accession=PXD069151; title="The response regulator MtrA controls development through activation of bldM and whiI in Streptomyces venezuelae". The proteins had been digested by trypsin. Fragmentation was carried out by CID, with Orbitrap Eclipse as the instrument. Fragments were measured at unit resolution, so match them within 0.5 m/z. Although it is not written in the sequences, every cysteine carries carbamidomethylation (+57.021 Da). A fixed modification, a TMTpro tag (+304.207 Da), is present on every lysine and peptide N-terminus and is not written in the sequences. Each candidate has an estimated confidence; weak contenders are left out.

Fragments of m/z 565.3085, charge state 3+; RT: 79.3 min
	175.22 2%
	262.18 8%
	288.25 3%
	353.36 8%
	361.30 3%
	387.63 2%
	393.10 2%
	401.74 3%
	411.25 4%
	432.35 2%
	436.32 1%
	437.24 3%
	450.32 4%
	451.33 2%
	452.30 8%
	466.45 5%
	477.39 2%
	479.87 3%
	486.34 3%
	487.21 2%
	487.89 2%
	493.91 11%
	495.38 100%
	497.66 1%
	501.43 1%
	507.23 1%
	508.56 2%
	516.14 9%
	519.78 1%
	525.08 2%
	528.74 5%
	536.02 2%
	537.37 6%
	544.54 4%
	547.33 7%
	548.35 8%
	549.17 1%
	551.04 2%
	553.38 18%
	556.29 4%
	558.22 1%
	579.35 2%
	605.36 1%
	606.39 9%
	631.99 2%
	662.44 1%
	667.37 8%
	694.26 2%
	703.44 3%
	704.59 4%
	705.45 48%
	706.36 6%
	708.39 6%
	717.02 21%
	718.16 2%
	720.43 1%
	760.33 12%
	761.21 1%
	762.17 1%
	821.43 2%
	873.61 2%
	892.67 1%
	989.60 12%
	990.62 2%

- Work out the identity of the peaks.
  - 175.22: y1 +R
- 262.18: y2 +S
- 361.30: y3 +V
- 432.35: y4 +A
- 708.39: y6 +EM(ox)
- 821.43: y7 +I
- 411.25: y7²⁺
- 989.60: y9 +PA
- 495.38: y9²⁺
- 606.39: b3 +SDV
- 705.45: b4 +V
- 493.91: b7²⁺ +PAI
- 631.99: b9²⁺ +EM(ox)
- 667.37: b10²⁺ +A
- 717.02: b11²⁺ +V
- 760.33: b12²⁺ +S
- 486.34: y9-H2O²⁺
- 706.36: b4 iso1
- 990.62: y9 iso1

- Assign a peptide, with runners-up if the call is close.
  SDVVPAIEM(ox)AVSR
Match confidence: 0.99
Next best: none found

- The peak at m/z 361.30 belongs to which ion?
  At m/z 361.30 the ion is y3, which denotes the last 3 residues (VSR), charge 1+.

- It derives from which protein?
  Transcriptional regulatory protein PdtaR (DEJ47_09075, A0A5P2BE13), residues 131 to 143 (shared; other genes: 5).

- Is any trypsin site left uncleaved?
  No missed sites.

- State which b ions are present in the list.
  b3, b4, b7, b9, b10, b11 and b12.